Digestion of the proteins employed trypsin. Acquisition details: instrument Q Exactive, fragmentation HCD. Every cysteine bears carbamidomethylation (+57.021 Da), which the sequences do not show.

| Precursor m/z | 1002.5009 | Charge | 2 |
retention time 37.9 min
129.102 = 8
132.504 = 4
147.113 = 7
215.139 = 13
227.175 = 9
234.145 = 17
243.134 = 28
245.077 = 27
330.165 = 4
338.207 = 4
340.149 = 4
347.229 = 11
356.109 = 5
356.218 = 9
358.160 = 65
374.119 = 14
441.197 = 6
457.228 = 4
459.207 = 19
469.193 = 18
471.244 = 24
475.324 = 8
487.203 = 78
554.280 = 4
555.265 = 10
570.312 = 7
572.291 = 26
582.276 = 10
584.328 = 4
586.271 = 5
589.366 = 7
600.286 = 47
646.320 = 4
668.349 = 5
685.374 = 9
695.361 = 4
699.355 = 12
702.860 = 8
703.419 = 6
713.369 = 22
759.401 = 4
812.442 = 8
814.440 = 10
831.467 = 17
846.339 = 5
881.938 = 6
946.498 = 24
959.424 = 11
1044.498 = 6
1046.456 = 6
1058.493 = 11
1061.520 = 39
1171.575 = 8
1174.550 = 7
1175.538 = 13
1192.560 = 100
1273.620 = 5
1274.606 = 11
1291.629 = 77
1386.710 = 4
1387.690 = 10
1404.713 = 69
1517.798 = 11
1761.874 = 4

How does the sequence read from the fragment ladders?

A neutral mass of 2002.987 Da follows from the precursor at m/z 1002.5009 with charge 2+.

y series (read from the C-terminus; start 19.018, water plus a proton):
y1 147.113: +128.095 = K
y2 234.145: +87.032 = S
y3 347.229: +113.084 = L/I
y4 475.324: +128.095 = K
y5 589.366: +114.042 = N
y7 831.467: +242.101 = maybe N + Q; order not shown
y8 946.498: +115.031 = D
y9 1061.520: +115.022 = D
y10 1192.560: +131.040 = M
y11 1291.629: +99.069 = V
y12 1404.713: +113.084 = L/I
y13 1517.798: +113.085 = L/I
y15 1761.874: +244.076 = maybe D + E, or M(+15.99) + P; order not shown
What is left from the last y ion to MH+: 242.12 = maybe E + L/I, or K + N, or N + Q; order not shown

Beginning at a proton (1.007), read the b ions from the N-terminus:
b2 243.134: +242.127 = maybe E + L/I, or K + N; order not shown
b3 358.160: +115.026 = D
b4 487.203: +129.043 = E
b5 600.286: +113.083 = L/I
b6 713.369: +113.083 = L/I
b7 812.442: +99.073 = V

Together the steps give [242.127 Da]DELLVMDD[242.101 Da]NKLSK, with each open stretch written as its mass. L stands for leucine or isoleucine, which have the same mass.

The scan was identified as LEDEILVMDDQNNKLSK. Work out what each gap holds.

Gap 242.127 -> LE (242.127)
Gap 242.101 -> QN (242.102)
Calculated mass 2002.988 Da; observed 2002.987 Da.

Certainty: 0.99
Fragment ions:
  1192.560 y10
  487.203 b4
  1291.629 y11
  1404.713 y12
  358.160 b3
  600.286 b5
  1061.520 y9
  243.134 b2
  245.077 ED internal
  572.291 a5
  946.498 y8
  471.244 DEIL internal
  713.369 b6
  459.207 a4
  469.193 b4-H2O
  234.145 y2
  831.467 y7
  374.119 EDE internal
  215.139 a2
  1175.538 y10-NH3
  347.229 y3
  1274.606 y11-NH3
  1517.798 y13
  582.276 b5-H2O
  814.440 y7-NH3
  1387.690 y12-NH3
  685.374 a6
  356.218 EIL internal
  227.175 IL internal
  812.442 b7
  129.102 y1-H2O
  702.860 y12 2+
  475.324 y4
  589.366 y5
  1174.550 y10-H2O
  147.113 y1
  1044.498 y9-NH3
  356.109 EDE-H2O internal
  1273.620 y11-H2O
  695.361 b6-H2O
  1761.874 y15
  330.165 a3
  340.149 b3-H2O
  1386.710 y12-H2O
  646.320 y11 2+
  338.207 EIL-H2O internal
  759.401 y13 2+